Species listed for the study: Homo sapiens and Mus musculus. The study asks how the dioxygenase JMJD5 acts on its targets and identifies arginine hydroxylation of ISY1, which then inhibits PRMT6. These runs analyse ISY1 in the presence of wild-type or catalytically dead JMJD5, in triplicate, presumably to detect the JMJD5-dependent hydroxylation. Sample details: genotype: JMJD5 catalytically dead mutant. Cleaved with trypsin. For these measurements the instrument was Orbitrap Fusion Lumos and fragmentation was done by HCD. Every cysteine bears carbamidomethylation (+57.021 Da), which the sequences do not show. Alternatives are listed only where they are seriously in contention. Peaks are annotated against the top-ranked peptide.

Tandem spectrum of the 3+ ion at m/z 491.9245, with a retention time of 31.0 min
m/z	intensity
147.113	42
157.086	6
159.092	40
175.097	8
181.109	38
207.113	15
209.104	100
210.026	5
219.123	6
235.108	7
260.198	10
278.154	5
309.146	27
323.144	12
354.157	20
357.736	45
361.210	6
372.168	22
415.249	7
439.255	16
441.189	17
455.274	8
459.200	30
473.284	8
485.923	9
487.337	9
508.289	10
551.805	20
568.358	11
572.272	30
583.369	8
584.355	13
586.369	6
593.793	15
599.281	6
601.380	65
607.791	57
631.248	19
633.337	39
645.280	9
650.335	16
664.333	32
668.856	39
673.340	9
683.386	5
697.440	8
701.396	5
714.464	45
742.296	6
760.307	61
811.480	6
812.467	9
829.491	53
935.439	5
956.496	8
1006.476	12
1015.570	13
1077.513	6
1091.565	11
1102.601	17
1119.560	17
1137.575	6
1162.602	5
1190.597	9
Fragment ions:
ion	m/z
y1 +K	147.113
y2 +L	260.198
y4 +RA	487.337
y5 +N	601.380
y6 +I	714.464
y6²⁺	357.736
y7 +D	829.491
y7²⁺	415.249
y8 +W	1015.570
y8²⁺	508.289
y9 +S	1102.601
y9²⁺	551.805
y10²⁺ +Y	633.337
y11²⁺ +A	668.856
b2 +HA	209.104
b3 +Y	372.168
b4 +S	459.200
b5 +W	645.280
b5²⁺	323.144
b6 +D	760.307
b9²⁺ +INR	572.272
b10²⁺ +A	607.791
b11²⁺ +L	664.333
y5-NH3	584.355
y6-NH3	697.440
y7-H2O	811.480
y7-NH3	812.467
b3-H2O	354.157
b4-H2O	441.189
b6-H2O	742.296
b10-NH3²⁺	599.281
a2	181.109
prec-H2O³⁺	485.923
int(AY-CO)	207.113
int(AY)	235.108
int(INRA)	455.274
Imm-W	159.092
Shortlist:
1. HAYSWDINRALK (confidence 99%)
Modified residues: none | Monoisotopic mass: 1472.7524 Da | Share of listed intensity explained: 79% | Species: Homo sapiens | Neutral mass: 1472.752 Da | Order not fixed by the main ion series: none